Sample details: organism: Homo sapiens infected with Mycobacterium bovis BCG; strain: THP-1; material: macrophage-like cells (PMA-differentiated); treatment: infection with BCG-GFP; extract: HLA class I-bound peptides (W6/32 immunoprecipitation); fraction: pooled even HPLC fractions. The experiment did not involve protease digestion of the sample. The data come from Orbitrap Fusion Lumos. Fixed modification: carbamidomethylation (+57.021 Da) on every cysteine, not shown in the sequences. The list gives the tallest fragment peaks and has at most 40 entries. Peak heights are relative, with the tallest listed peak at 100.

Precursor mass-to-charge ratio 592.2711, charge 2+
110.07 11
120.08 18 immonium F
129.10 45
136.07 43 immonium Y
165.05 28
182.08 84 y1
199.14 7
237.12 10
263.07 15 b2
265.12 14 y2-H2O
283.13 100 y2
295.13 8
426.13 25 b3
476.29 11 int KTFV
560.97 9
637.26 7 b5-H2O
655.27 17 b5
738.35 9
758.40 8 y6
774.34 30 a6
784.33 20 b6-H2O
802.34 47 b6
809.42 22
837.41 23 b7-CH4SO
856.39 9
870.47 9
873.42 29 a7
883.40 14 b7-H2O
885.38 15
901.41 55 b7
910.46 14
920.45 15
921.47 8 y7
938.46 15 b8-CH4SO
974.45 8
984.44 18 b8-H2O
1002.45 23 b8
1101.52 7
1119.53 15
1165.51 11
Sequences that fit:
#1 M[Oxidation]DYKTFVTY [0.99]
Calculated monoisotopic mass: 1182.5267 Da
Source protein: 26S proteasome non-ATPase regulatory subunit 6 (PSMD6, Q15008)
Location: 214-222
Order not fixed by the main ion series: M1-D2, K4-T5